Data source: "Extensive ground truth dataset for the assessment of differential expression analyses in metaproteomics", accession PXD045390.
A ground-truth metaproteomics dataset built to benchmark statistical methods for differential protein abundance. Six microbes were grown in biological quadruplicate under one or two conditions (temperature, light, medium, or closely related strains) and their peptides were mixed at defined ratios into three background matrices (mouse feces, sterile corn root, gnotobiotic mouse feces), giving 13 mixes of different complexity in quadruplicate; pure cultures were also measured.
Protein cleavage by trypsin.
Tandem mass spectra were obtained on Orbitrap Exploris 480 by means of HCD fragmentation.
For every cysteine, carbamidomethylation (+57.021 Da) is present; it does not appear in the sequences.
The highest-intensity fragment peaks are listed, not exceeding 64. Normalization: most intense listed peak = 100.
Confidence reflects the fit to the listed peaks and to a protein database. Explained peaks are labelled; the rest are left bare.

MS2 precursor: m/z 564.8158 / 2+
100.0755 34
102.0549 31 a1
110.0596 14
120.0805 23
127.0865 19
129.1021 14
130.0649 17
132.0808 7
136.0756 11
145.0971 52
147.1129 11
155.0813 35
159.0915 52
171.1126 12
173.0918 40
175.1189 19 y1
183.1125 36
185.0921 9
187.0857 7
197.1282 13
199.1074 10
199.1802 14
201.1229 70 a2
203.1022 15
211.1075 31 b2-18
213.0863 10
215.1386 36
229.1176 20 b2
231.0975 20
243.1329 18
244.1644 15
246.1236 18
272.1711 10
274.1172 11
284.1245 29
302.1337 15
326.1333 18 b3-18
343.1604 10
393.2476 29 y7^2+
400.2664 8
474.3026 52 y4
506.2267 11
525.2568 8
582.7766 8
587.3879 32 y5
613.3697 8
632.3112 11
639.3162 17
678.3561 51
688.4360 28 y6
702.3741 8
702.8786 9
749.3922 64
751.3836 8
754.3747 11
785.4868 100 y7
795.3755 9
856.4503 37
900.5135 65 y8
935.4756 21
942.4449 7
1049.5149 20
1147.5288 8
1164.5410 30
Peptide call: EVDPTLSVLR
ID confidence: confident, 99%
Elemental formula: C49H85N13O17; Monoisotopic mass: 1127.6186 Da; Bond coverage: 6 of 9; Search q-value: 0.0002
Probably mixed in: ATEILDNWADYRPK (3+), giving y1 at 147.11; b2 at 173.09; y2 at 244.16; b3 at 302.13; y3 at 400.27; y5 at 678.36; y6 at 749.39; y7 at 935.48; y8 at 1049.51; y9 at 1164.54